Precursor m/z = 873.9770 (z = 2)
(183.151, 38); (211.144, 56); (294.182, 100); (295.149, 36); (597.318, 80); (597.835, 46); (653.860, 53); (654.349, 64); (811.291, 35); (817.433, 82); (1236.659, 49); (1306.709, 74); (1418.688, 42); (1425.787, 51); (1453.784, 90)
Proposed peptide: LPVEDVRPLSEAFFK
Certainty: 0.90
Mods: none
Formula: C82H127N19O23
Error: +2.4 ppm
Intensity explained: 61%
Bond coverage: 4 of 14
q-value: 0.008
Protein match: ATP-binding cassette sub-family A member 9 (Abca9, Q8K449)
Protein positions: 1555-1569
Species: Mus musculus
Observed mass: 1745.939 Da
Labelled peaks: 294.18 -> y2; 817.43 -> y14²⁺; 211.14 -> b2; 1306.71 -> b12; 653.86 -> b12²⁺; 1453.78 -> b13; 183.15 -> a2; 1425.79 -> a13

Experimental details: The sample is from Mus musculus. Digestion enzyme: trypsin. Run on Orbitrap Exploris 480, fragmented with HCD.